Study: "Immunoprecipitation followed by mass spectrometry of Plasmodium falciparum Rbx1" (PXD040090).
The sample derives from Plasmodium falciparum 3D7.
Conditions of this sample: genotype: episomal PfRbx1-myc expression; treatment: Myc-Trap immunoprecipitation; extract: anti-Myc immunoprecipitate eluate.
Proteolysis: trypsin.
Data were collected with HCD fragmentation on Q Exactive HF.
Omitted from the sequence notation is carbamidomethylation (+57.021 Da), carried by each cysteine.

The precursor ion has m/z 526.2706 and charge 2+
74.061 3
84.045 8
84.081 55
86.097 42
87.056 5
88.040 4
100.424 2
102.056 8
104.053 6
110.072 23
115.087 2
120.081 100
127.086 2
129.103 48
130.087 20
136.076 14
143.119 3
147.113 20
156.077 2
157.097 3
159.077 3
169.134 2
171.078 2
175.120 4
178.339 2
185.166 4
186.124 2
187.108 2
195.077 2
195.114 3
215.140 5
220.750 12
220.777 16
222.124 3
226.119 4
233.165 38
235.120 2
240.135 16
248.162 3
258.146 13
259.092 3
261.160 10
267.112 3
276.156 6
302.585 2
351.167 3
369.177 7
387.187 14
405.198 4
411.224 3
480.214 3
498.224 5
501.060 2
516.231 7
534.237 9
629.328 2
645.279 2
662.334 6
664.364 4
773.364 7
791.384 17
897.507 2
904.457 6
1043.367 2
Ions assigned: 147.113 = y1 | 276.156 = y2 | 405.198 = y3 | 534.237 = y4 | 662.334 = y5 | 791.384 = y6 | 904.457 = y7 | 261.160 = b2 | 129.103 = y1-H2O | 130.087 = y1-NH3 | 258.146 = y2-H2O | 387.187 = y3-H2O | 516.231 = y4-H2O | 773.364 = y6-H2O | 629.328 = b5-H2O | 233.165 = a2 | 259.092 = EE internal | 84.045 = Imm-E-H2O | 84.081 = Imm-K-NH3 | 86.097 = Imm-L/I | 102.056 = Imm-E | 120.081 = Imm-F
Candidate: FLEKEEEK - 99%
Modified residues: none | Molecular formula: C47H74N10O17 | Monoisotopic mass: 1050.5233 Da | Precursor error: +3.1 ppm | Cleavages seen: 7 of 7 | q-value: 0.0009 | Organism: Plasmodium falciparum | Precursor neutral mass: 1050.527 Da | Order not shown by the fragments: none